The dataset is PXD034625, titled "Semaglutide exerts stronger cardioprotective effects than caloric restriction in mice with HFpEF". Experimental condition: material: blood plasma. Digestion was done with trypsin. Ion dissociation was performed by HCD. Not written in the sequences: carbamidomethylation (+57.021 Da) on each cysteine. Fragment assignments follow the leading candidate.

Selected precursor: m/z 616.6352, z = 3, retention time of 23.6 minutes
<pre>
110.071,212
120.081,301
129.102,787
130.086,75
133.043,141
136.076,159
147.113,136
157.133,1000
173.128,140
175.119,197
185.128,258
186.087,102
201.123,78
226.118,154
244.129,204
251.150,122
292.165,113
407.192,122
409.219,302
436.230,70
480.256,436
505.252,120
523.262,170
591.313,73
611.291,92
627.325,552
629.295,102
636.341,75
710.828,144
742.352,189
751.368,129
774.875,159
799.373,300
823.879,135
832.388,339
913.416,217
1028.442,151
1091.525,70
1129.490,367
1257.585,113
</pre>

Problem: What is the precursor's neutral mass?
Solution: It is 1846.884 Da, since (m/z − 1.00728) × 3 gives that value.

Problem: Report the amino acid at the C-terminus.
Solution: Arginine (R).

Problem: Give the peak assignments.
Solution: a2 at 157.133; y5 at 627.325; y4 at 480.256; y10 at 1129.490; y14 2+ at 832.388; y3 at 409.219; Imm-F at 120.081; y7 at 799.373; b2 at 185.128; y8 at 913.416; internal DK at 244.129; y1 at 175.119; y6 at 742.352; y13 2+ at 774.875; Imm-Y at 136.076; y9 at 1028.442; y12 2+ at 710.828; y14-NH3 2+ at 823.879; internal DKY at 407.192; internal KY at 292.165; y11 at 1257.585; y11 2+ at 629.295; b11 2+ at 611.291; b5 at 591.313

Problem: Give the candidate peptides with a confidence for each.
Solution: ALDKYKTDNGDFASFR
Confidence: confident

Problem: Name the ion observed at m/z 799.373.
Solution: Assignment for m/z 799.373: y7, i.e. the last 7 residues (GDFASFR), charge 1+.

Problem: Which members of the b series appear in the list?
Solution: b2, b5 and b11.

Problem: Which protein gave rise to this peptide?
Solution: Histidine-rich glycoprotein (Hrg, Q9ESB3), residues 159 to 174.

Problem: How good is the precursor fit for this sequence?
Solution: The m/z calculates to 616.6356, so the error is -0.7 ppm.